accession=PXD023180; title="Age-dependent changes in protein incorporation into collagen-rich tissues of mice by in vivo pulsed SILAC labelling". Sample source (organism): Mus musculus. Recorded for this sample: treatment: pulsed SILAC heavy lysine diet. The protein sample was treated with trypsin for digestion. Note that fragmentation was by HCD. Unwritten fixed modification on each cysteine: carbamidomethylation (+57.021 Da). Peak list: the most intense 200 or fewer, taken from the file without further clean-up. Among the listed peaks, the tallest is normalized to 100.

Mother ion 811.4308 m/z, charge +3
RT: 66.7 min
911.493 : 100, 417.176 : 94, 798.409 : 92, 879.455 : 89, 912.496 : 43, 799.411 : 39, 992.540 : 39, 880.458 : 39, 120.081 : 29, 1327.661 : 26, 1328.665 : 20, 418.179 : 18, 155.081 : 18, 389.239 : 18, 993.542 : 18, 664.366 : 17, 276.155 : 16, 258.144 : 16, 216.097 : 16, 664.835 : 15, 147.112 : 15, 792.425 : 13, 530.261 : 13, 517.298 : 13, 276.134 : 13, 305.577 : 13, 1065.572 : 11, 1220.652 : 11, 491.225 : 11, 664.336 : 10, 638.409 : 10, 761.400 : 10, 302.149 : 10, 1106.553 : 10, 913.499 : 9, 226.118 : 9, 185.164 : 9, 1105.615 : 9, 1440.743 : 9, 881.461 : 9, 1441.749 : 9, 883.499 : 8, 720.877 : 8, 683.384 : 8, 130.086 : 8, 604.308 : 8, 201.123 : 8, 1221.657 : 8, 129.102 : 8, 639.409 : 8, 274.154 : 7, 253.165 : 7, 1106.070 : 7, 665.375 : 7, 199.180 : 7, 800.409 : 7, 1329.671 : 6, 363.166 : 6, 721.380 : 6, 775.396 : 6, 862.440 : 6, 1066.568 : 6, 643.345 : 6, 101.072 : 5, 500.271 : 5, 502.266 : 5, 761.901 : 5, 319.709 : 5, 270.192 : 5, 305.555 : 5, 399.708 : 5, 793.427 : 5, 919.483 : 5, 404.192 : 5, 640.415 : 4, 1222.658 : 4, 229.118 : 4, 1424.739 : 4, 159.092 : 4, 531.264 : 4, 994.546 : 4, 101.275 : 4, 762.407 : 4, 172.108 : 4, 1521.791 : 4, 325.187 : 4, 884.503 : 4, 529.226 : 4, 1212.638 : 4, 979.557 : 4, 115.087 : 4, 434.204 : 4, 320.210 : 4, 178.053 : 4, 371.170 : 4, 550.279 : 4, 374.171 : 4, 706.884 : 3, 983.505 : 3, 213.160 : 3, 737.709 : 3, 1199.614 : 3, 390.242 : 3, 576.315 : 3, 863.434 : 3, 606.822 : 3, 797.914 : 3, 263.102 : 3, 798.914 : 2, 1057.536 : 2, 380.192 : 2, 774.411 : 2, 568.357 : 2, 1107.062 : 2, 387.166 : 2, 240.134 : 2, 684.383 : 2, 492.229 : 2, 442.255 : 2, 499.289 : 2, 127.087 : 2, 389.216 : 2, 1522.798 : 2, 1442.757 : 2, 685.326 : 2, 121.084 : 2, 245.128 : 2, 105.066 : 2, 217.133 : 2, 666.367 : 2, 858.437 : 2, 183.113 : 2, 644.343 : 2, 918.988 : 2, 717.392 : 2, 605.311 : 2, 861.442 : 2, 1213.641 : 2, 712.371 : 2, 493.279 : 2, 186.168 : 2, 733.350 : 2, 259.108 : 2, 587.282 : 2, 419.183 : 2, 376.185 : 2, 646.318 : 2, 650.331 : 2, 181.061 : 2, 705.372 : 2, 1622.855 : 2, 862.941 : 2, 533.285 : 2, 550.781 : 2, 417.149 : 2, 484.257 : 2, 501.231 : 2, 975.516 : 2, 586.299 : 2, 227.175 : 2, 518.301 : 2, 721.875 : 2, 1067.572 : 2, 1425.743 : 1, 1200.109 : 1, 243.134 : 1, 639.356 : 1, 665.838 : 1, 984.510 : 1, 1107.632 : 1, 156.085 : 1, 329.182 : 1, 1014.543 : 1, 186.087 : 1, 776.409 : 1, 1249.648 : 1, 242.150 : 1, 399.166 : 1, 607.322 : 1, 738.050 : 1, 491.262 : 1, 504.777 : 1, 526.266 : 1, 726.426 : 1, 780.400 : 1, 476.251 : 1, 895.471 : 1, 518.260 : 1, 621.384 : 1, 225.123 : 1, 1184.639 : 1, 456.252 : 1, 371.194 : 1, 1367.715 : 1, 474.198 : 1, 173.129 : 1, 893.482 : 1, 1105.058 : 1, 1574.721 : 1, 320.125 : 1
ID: IRIGQDDLPGFDLISQFQIEK
Confidence: very high, 99%
Could also be: none in contention
Modified residues: none; Chemical formula: C110H174N28O34; Theoretical neutral mass: 2431.2747 Da; Source protein: Collagen alpha-1(IX) chain (Col9a1, Q05722); Species: Mus musculus; Neutral mass: 2431.271 Da; Order taken from the database: I1-R2, I3-Q5
Annotated peaks: 911.493 b8, 417.176 internal PGFD, 798.409 b7, 879.455 y7, 912.496 b8 isotope, 799.411 b7 isotope, 992.540 y8, 880.458 y7 isotope, 120.081 F immonium, 1327.661 b12, 1328.665 b12 isotope, 418.179 internal PGFD isotope, 155.081 internal PG, 389.239 y3, 993.542 y8 isotope, 664.366 y5, 276.155 y2, 258.144 y2-H2O, 216.097 internal SQ, 664.835 b12²⁺ isotope, 147.112 y1, 792.425 y6, 530.261 internal PGFDL, 517.298 y4, 276.134 internal QF, 1065.572 b10, 1220.652 y10, 491.225 internal SQFQ, 664.336 b12²⁺, 761.400 y13²⁺, 302.149 internal PGF, 913.499 b8 2nd isotope, 1105.615 y9, 1440.743 b13, 881.461 y7 2nd isotope, 1441.749 b13 isotope, 883.499 a8, 720.877 b13²⁺, 683.384 b6, 130.086 y1-NH3, 201.123 internal IS, 1221.657 y10 isotope, 129.102 y1-H2O, 253.165 b2-NH3, 665.375 y5 isotope, 199.180 internal LI-CO, 800.409 b7 2nd isotope, 1329.671 b12 2nd isotope, 363.166 internal SQF, 721.380 b13²⁺ isotope, 775.396 y6-NH3, 1066.568 b10 isotope, 643.345 internal PGFDLI, 101.072 Q immonium, 500.271 y4-NH3, 761.901 y13²⁺ isotope, 270.192 b2, 399.708 b7²⁺, 793.427 y6 isotope, 404.192 internal QFQ, 1222.658 y10 2nd isotope, 229.118 internal DL, 1424.739 y12, 531.264 internal PGFDL isotope, 994.546 y8 2nd isotope, 762.407 y13²⁺ 2nd isotope, 1521.791 y13, 884.503 a8 isotope, 1212.638 b11, 390.242 y3 isotope, 606.822 b11²⁺, 263.102 internal FD, 774.411 y6-H2O, 568.357 b5, 684.383 b6 isotope, 492.229 internal SQFQ isotope, 499.289 y4-H2O, 127.087 b2-NH3²⁺, 389.216 internal FQI, 1522.798 y13 isotope, 1442.757 b13 2nd isotope, 121.084 F immonium isotope, 666.367 y5 2nd isotope, 183.113 internal IS-H2O, 644.343 internal PGFDLI isotope, 861.442 y7-H2O, 1213.641 b11 isotope, 712.371 b13-NH3²⁺, 419.183 internal PGFD 2nd isotope, 376.185 internal FDL, 1622.855 b15-H2O, 533.285 b10²⁺, 975.516 y8-NH3, 227.175 internal LI, 518.301 y4 isotope, 721.875 b13²⁺ 2nd isotope, 1067.572 b10 2nd isotope, 1425.743 y12 isotope, 243.134 internal IE, 156.085 internal PG isotope, 329.182 internal ISQ, 186.087 internal GQ, 776.409 y6-NH3 isotope, 242.150 internal QI, 607.322 b11²⁺ isotope, 504.777 b9²⁺, 780.400 b7-H2O, 476.251 internal ISQF, 518.260 internal FQIE, 225.123 internal IE-H2O, 1184.639 a11, 456.252 b8²⁺, 371.194 internal QIE, 1367.715 y11, 173.129 internal IS-CO, 893.482 b8-H2O, 320.125 internal GFD